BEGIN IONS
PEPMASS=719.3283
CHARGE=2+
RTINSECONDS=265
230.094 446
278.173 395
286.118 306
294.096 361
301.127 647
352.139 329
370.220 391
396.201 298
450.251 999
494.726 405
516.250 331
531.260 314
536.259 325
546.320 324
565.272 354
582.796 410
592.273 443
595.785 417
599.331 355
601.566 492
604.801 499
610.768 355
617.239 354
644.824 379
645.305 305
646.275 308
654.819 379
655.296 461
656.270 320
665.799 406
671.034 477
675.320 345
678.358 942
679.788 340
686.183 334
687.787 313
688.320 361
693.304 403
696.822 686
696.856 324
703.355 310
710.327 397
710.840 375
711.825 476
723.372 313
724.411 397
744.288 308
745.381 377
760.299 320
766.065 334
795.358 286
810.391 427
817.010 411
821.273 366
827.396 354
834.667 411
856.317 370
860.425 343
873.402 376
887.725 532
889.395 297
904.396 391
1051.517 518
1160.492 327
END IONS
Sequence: [+57.0215]-GDASKEDIDTAMK (confidence 15%); or GD[+57.0215]ASKEDIDTAMK (confidence 10%)
Too few site-determining ions to place the modification firmly.
Precursor neutral mass: 1436.642 Da
Ions assigned for the leading candidate: 450.25 is y4, 494.73 is b9^2+, 516.25 is b5, 565.27 is y5, 595.79 is y11-18^2+, 604.80 is y11^2+, 646.28 is b12^2+, 678.36 is y6, 710.33 is prec-18^2+, 760.30 is b7, 873.40 is b8, 904.40 is y8-18, 1160.49 is b11

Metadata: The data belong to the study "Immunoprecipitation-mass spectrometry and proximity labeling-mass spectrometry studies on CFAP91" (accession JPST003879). Biological source: Mus musculus. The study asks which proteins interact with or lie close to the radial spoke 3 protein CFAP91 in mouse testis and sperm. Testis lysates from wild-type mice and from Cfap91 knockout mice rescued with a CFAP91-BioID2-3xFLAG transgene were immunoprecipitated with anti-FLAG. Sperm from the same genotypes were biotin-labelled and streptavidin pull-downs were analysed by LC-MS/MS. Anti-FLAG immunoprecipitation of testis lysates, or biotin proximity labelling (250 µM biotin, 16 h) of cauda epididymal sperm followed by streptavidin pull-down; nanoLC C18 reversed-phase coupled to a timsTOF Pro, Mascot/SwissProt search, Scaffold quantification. Sample details: method: nanoLC-MS/MS, timsTOF Pro. Enzyme used for proteolysis: trypsin.